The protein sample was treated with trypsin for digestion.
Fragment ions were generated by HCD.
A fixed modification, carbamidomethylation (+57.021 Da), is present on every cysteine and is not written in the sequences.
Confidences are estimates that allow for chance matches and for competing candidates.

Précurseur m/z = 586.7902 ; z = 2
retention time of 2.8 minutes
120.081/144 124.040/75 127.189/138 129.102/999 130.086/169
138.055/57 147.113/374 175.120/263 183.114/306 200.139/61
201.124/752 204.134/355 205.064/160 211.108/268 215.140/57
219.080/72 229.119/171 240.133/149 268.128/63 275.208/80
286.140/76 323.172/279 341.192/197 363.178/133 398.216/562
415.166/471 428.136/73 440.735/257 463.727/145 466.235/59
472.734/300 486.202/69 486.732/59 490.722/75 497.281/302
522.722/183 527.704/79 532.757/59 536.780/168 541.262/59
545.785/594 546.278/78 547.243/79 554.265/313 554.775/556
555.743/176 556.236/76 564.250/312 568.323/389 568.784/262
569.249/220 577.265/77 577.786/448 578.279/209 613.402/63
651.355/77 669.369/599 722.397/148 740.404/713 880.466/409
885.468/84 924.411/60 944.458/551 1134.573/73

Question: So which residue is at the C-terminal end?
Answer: Lysine, symbol K.

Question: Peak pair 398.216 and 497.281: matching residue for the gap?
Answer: They sit 99.065 apart, and that matches valine (V) (residue mass 99.068).

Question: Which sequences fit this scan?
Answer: EVGM(ox)ATAVGHGK
Confidence: very strong, 99%

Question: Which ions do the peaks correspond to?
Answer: {"y1-18": 129.102, "y1-17": 130.086, "y1": 147.113, "a2": 201.124, "y2": 204.134, "internal-GM(ox)": 205.064, "b2-18": 211.108, "internal-M(ox)A": 219.080, "b2": 229.119, "b3-18": 268.128, "b3": 286.140, "y3": 341.192, "y4": 398.216, "b4-18": 415.166, "y10-64^2+": 440.735, "y10-18^2+": 463.727, "y10^2+": 472.734, "b5-18": 486.202, "y5": 497.281, "b6-64": 541.262, "y6": 568.323, "precursor-18^2+": 577.786, "precursor-17^2+": 578.279, "y7-18": 651.355, "y7": 669.369, "y8-18": 722.397, "y8": 740.404, "y10-64": 880.466, "y10": 944.458}

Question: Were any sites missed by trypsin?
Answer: Missed sites: 0.

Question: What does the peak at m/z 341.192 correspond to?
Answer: The signal at m/z 341.192 corresponds to y3, namely the last 3 residues (HGK), charge 1+.